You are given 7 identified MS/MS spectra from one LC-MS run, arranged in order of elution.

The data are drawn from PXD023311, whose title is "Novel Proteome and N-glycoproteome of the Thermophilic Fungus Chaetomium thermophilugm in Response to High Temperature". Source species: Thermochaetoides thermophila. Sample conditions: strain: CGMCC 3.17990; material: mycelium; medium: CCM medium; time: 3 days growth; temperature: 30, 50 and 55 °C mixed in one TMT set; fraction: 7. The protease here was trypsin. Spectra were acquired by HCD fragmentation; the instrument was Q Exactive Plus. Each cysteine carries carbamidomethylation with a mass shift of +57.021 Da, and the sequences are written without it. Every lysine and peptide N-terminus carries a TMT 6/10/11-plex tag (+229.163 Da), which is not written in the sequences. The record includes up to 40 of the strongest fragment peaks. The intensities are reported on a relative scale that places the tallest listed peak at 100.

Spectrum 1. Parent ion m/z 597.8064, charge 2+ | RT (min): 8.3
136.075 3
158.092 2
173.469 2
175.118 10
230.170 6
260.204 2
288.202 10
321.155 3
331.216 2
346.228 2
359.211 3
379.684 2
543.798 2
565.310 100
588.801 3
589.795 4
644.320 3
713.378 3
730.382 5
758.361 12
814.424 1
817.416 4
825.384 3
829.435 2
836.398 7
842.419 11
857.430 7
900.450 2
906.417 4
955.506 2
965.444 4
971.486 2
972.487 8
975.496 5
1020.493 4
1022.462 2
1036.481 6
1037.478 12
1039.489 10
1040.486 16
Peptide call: EGGGNNVYR [very strong]
Error: -0.8 ppm | Explained intensity: 23% | Protein: Glutathione synthetase (CTHT_0023990, G0S540) | Observed mass: 1193.598 Da
Interpreted peaks: b_6 (758.361) | y_1 (175.118) | b_7 (857.430) | y_8 (836.398) | cleaved tag (230.170) | b_8 (1020.493) | y_2-17 (321.155) | b_5 (644.320) | b_1 (359.211) | precursor-18^2+ (588.801) | immonium Y (136.075) | a_7 (829.435) | a_1 (331.216) | y_1-17 (158.092)

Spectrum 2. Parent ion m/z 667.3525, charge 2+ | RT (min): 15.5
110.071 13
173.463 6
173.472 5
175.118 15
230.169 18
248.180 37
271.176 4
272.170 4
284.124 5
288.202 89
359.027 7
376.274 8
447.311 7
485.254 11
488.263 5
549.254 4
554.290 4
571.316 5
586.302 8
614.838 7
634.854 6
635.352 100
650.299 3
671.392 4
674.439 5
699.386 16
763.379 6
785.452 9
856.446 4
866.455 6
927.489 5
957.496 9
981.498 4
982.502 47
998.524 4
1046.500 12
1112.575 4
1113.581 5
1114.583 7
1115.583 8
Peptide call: M(ox)GDTIPADIR [very strong]
Error: -0.4 ppm | Explained intensity: 70% | Protein: P-type Na(+) transporter (CTHT_0049790, G0SBC9) | Observed mass: 1332.690 Da
Interpreted peaks: precursor-64^2+ (635.352) | y_2 (288.202) | b_8-64 (982.502) | cleaved tag (230.169) | b_5-64 (699.386) | y_1 (175.118) | b_8 (1046.500) | b_3-64 (485.254) | y_7 (785.452) | y_9 (957.496) | b_4-64 (586.302) | b_5 (763.379) | y_5 (571.316) | internal-PAD (284.124) | y_2-17 (271.176) | b_3 (549.254) | y_5-17 (554.290) | b_4 (650.299)

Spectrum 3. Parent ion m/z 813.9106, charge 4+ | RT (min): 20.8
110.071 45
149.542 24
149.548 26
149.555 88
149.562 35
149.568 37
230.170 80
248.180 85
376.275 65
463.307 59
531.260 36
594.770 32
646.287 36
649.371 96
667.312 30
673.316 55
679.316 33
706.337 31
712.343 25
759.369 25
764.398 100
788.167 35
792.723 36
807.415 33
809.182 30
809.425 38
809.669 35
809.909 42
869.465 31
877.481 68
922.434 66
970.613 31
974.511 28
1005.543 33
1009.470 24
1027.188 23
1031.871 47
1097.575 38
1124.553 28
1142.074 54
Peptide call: TREGNDLYHEM(ox)QQTSVIQLDGESK [strong]
Error: -0.0 ppm | Explained intensity: 43% | Protein: ATP synthase subunit beta (CTHT_0006240, G0RYC9) | Observed mass: 3251.613 Da
Interpreted peaks: y_5 (764.398) | y_4 (649.371) | cleaved tag (230.170) | y_6 (877.481) | y_1 (376.275) | y_2 (463.307) | immonium H (110.071) | b_18^3+ (792.723) | b_11^3+ (531.260) | precursor-17^4+ (809.669) | y_7 (1005.543) | b_15^3+ (679.316) | b_17^2+ (1124.553) | b_16^3+ (712.343) | b_15-18^2+ (1009.470)

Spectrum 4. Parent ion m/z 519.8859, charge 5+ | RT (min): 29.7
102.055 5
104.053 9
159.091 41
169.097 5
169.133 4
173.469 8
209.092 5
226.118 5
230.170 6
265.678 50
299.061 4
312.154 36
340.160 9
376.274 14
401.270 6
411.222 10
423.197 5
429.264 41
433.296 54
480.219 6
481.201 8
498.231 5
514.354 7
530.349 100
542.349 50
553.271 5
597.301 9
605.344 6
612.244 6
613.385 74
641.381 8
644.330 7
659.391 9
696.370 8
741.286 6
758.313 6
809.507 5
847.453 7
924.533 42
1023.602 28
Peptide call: AGAIAPVDVWVPAGNTGMEPGK [very strong]
Error: -0.0 ppm | Explained intensity: 90% | Protein: 60S acidic ribosomal protein P0 (CTHT_0067070, G0SGP3) | Observed mass: 2594.393 Da
Interpreted peaks: y_3 (530.349) | b_5 (613.385) | y_2 (433.296) | b_4 (542.349) | y_3^2+ (265.678) | b_8 (924.533) | immonium W (159.091) | b_3 (429.264) | internal-PVD (312.154) | b_9 (1023.602) | y_1 (376.274) | internal-PVDV (411.222) | internal-PVDVW (597.301) | internal-PAGN (340.160) | y_4 (659.391) | immonium M (104.053) | internal-PVDVWV (696.370) | y_4-18 (641.381) | y_11^2+ (644.330) | y_6 (847.453) | a_4 (514.354) | cleaved tag (230.170) | a_3 (401.270) | internal-AP (169.097) | immonium E (102.055) | b_7 (809.507) | internal-PAGNTG (498.231) | internal-PAG (226.118)

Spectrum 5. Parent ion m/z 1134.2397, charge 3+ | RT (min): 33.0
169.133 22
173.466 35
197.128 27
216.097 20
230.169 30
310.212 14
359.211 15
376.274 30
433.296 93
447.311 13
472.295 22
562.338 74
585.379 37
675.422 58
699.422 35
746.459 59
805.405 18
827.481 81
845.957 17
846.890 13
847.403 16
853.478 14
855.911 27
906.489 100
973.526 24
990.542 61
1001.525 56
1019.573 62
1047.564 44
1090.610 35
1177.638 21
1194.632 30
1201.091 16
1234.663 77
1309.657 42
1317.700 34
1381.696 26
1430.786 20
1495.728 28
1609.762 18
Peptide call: ELLNQYGFDGENTPVIM(ox)GSALCALEGK [very strong]
Error: -3.6 ppm | Explained intensity: 84% | Protein: Elongation factor Tu (CTHT_0065730, G0SGB5) | Observed mass: 3399.697 Da
Interpreted peaks: y_6 (906.489) | y_2 (433.296) | b_5 (827.481) | y_10 (1234.663) | y_3 (562.338) | y_7 (1019.573) | b_6 (990.542) | y_5 (746.459) | y_4 (675.422) | b_7 (1047.564) | b_9 (1309.657) | b_3 (585.379) | b_4 (699.422) | y_8 (1090.610) | y_11-64 (1317.700) | b_8 (1194.632) | cleaved tag (230.169) | y_1 (376.274) | b_11 (1495.728) | internal-PV (197.128) | y_11 (1381.696) | b_2 (472.295) | internal-PV-28 (169.133) | y_9 (1177.638) | internal-NT (216.097) | y_12-64 (1430.786) | b_12 (1609.762) | y_14^2+ (845.957) | b_1 (359.211) | internal-PVI (310.212)

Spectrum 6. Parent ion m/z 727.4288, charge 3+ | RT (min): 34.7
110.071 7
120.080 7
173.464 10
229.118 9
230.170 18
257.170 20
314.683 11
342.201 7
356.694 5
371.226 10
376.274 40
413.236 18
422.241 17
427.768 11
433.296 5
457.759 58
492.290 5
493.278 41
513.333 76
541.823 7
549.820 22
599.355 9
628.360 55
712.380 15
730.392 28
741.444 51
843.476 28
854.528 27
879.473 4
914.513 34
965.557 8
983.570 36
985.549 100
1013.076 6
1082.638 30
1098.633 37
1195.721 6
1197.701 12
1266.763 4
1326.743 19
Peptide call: LENGSLAAIVEIIDHK [very strong]
Error: +1.3 ppm | Explained intensity: 80% | Protein: 60S ribosomal protein L14-like protein (CTHT_0014490, G0S1R0) | Observed mass: 2179.265 Da
Interpreted peaks: b_8 (985.549) | y_2 (513.333) | y_3 (628.360) | y_4 (741.444) | y_1 (376.274) | b_9 (1098.633) | y_6 (983.570) | b_7 (914.513) | y_7 (1082.638) | b_6 (843.476) | b_5 (730.392) | y_5 (854.528) | y_2^2+ (257.170) | b_11 (1326.743) | cleaved tag (230.170) | internal-AIVE (413.236) | b_5-18 (712.380) | b_10 (1197.701) | y_3^2+ (314.683) | y_5^2+ (427.768) | y_4^2+ (371.226) | internal-VE (229.118) | y_6-18 (965.557) | y_7^2+ (541.823) | internal-IVE (342.201) | immonium H (110.071) | y_8 (1195.721) | y_6^2+ (492.290) | y_9 (1266.763)

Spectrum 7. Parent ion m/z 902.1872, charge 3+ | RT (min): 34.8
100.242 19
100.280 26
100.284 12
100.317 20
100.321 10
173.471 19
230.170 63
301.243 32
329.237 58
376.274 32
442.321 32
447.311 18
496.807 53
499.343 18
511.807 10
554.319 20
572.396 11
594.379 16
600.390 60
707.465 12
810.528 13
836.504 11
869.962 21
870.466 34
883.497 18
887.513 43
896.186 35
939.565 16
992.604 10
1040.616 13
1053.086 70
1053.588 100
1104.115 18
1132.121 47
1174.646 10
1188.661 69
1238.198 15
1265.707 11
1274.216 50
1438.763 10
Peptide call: VLGTPIETIITTEDRELFAK [very strong]
Error: -2.5 ppm | Explained intensity: 73% | Protein: Pyrimidine-specific carbamoyl phosphate synthase-aspartate carbamoyl transferase (CTHT_0032600, G0S583) | Observed mass: 2703.540 Da
Interpreted peaks: y_16^2+ iso1 (1053.588) | y_16^2+ (1053.086) | y_19^2+ (1188.661) | cleaved tag (230.170) | b_4 (600.390) | b_1 (329.237) | y_6^2+ (496.807) | y_18^2+ (1132.121) | precursor-18^3+ (896.186) | b_2 (442.321) | a_1 (301.243) | y_1 (376.274) | y_7^2+ (554.319) | y_2 (447.311) | b_3 (499.343) | y_13^2+ (883.497) | b_7 (939.565) | y_3 (594.379) | b_8 (1040.616) | b_6 (810.528) | y_4 (707.465) | a_4 (572.396) | y_5 (836.504) | y_6 (992.604) | y_10 (1438.763)